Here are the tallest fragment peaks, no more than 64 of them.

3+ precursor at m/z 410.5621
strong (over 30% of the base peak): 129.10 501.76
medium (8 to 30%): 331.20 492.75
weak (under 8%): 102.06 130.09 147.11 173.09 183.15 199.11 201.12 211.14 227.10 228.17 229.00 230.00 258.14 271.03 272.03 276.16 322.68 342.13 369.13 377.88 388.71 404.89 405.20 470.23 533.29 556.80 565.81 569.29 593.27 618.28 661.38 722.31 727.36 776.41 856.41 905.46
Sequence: VKPEDKKEEK (near certain, 99%)
Mods: none
Chemical formula: C53H92N14O19
Calculated mass: 1228.6663 Da
Error: -1.5 ppm
Cleavages seen: 9 of 9
From protein: Microtubule-associated protein 1B (MAP1B, P46821)
Neutral mass: 1228.664 Da
Fragment annotation:
102.06: imm. E
129.10: y1-H2O
130.09: y1-NH3
147.11: y1
199.11: internal-PE-CO
211.14: b2-NH3
227.10: internal-PE
228.17: b2
258.14: y2-H2O
276.16: y2
322.68: y5-NH3^2+
331.20: y5^2+
342.13: internal-PED
388.71: y6^2+
404.89: p-NH3^3+
405.20: y3
470.23: internal-KPED
492.75: y8-H2O^2+
501.76: y8^2+
533.29: y4
556.80: y9-H2O^2+
565.81: y9^2+
569.29: b5
661.38: y5
727.36: internal-PEDKKE
776.41: y6
905.46: y7

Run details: Organism of origin: Homo sapiens. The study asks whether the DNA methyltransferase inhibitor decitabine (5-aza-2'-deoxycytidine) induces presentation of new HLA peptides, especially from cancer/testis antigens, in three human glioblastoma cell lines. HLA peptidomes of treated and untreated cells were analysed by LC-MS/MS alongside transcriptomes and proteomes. Fragmentation by HCD.